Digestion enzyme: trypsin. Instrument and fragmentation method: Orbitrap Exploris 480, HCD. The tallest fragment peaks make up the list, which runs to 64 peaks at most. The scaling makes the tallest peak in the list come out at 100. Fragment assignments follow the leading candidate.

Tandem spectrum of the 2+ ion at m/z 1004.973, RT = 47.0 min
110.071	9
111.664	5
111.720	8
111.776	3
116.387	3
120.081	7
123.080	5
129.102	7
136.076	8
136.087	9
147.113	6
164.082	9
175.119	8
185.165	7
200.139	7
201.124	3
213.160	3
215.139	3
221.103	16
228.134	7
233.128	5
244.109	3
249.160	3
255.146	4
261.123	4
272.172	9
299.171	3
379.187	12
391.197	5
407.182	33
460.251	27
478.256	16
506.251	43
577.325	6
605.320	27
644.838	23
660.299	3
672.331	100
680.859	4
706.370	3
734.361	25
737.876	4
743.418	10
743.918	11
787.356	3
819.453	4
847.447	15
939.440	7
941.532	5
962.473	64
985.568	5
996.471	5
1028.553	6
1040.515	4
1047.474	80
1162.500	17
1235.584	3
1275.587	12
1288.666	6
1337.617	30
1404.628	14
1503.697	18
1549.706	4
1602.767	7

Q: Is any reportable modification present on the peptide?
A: Yes - an acetaldehyde adduct on the N-terminus.

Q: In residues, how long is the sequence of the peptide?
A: It has 17 residues.

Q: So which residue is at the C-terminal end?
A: Arginine, i.e. R.

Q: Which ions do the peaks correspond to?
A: y1 +R 175.12, y2 +P 272.17, y4 +ST 460.25, y6 +PD 672.33, y7 +D 787.36, y9 +PY 1047.47, y10 +D 1162.50, y11 +L 1275.59, y12 +E 1404.63, y13 +V 1503.70, y14 +V 1602.77, b1 +(+26)-H 164.08, b2 +G 221.10, b3 +W 407.18, b4 +V 506.25, b5 +V 605.32, b6 +E 734.36, b7 +L 847.45, b8 +D 962.47, b11 +PYD 1337.62, b13 +PD 1549.71, y2-NH3 255.15, a1 136.09, a3 379.19, a4 478.26, a5 577.33, a6 706.37, a7 819.45, internal PY-CO 233.13, internal GW 244.11, internal PY 261.12, imm(H) 110.07, imm(Y) 136.08

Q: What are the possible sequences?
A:
  (+26)-HGWVVELDPYDPDSTPR (prob. 85%)